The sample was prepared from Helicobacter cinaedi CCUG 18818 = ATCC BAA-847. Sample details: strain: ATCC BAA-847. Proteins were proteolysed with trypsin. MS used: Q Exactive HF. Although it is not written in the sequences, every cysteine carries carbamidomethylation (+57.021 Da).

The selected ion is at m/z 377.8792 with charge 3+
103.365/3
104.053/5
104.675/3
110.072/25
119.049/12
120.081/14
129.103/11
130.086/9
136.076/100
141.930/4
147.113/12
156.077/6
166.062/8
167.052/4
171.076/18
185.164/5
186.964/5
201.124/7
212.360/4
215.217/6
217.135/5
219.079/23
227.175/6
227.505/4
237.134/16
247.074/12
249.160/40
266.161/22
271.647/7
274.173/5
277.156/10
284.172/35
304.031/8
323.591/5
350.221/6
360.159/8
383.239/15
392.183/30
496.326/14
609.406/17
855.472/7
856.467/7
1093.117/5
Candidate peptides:
1. YIDMLLVHK (confidence 99%)
Mods: none
Formula: C53H86N12O13S
Share of listed intensity explained: 75%
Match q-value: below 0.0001
Source protein: Riboflavin biosynthesis protein (ribD, A0AAI8MLU3)
Location: 287-295
Protein's organism: Helicobacter cinaedi
Measured neutral mass: 1130.616 Da
Order not fixed by the main ion series: Y1-I2
Interpreted peaks:
104.053: imm. M
110.072: imm. H
129.103: y1-18
130.086: y1-17
136.076: imm. Y
147.113: y1
219.079: int(DM-28)
227.175: int(LL)
237.134: int(VH)
247.074: int(DM)
249.160: a2
266.161: y2-18
277.156: b2
284.172: y2
350.221: int(LVH)
360.159: int(IDM)
383.239: y3
392.183: b3
496.326: y4
609.406: y5
855.472: y7